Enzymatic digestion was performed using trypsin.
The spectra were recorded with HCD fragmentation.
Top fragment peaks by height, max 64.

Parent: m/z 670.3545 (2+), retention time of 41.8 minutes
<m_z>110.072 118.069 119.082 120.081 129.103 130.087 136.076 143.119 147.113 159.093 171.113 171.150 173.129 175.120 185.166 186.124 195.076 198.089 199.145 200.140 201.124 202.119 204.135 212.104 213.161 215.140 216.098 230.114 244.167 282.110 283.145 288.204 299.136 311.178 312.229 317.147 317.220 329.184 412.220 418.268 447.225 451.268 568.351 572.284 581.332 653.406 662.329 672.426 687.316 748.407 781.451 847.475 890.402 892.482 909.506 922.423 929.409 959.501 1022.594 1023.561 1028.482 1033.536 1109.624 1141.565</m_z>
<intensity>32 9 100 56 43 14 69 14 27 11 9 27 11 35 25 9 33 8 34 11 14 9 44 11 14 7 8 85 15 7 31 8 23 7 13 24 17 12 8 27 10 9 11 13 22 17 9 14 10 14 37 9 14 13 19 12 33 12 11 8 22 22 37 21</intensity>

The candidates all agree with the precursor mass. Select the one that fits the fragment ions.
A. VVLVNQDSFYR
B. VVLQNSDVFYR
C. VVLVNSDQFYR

VVLVNQDSFYR, choice A.

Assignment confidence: probable
Fragment matches: 175.120 -> y1 | 572.284 -> y4 | 687.316 -> y5 | 929.409 -> y7 | 1028.482 -> y8 | 1141.565 -> y9 | 199.145 -> b2 | 312.229 -> b3 | 653.406 -> b6 | 171.150 -> a2 | 120.081 -> immonium F | 136.076 -> immonium Y
Looks chimeric with: TQSLESLYTLGK/2 at m/z 670.36, with 147.113 -> y1 | 204.135 -> y2 | 230.114 -> b2 | 317.147 -> b3 | 317.220 -> y3 | 418.268 -> y4 | 581.332 -> y5 | 781.451 -> y7